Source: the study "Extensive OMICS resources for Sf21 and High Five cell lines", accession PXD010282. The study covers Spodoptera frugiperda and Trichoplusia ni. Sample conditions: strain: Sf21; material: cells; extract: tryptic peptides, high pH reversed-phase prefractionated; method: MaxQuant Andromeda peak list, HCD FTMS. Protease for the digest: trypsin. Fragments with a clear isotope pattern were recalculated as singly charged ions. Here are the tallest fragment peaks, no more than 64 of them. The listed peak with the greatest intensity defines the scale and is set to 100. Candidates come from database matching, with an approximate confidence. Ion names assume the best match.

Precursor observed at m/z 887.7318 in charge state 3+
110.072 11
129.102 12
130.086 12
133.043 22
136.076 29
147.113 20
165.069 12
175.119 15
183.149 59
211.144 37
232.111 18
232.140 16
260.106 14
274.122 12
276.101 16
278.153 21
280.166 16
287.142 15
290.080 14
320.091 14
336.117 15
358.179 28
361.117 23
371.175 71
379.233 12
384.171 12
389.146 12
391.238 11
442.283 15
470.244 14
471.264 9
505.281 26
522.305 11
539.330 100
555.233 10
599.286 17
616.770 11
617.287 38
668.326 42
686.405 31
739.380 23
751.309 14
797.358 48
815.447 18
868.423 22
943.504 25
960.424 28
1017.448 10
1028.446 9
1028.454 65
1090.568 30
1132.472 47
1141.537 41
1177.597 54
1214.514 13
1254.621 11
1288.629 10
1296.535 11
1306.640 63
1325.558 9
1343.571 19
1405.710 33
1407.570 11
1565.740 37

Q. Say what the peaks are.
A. 147.113: y1, 278.153: y2, 391.238: y3, 505.281: y4, 739.380: y6, 868.423: y7, 1028.454: y8, 1141.537: y9, 1254.621: y10, 384.171: b3, 555.233: b5, 797.358: b7, 960.424: b8, 1017.448: b9, 1132.472: b10, 1407.570: b12, 129.102: y1-H2O, 130.086: y1-NH3, 1343.571: b12-CH4SO, 320.091: int. GDM(ox), 336.117: int. YGD, 361.117: int. C(cam)EA, 110.072: imm. H, 133.043: imm. C(cam), 136.076: imm. Y

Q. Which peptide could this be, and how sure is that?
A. M(ox)VHNGIEYGDM(ox)QLIC(cam)EAYNLMK
Posterior probability: 0.99

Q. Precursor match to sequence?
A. With a calculated m/z of 887.7320, the error comes to -0.3 ppm.

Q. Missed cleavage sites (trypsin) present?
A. Missed cleavages: none.

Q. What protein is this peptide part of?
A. 6-phosphogluconate dehydrogenase, decarboxylating (LOC118264560, A0A9R0CXX4, Spodoptera frugiperda), residues 186 to 207 (not unique: other genes encoding it, 1).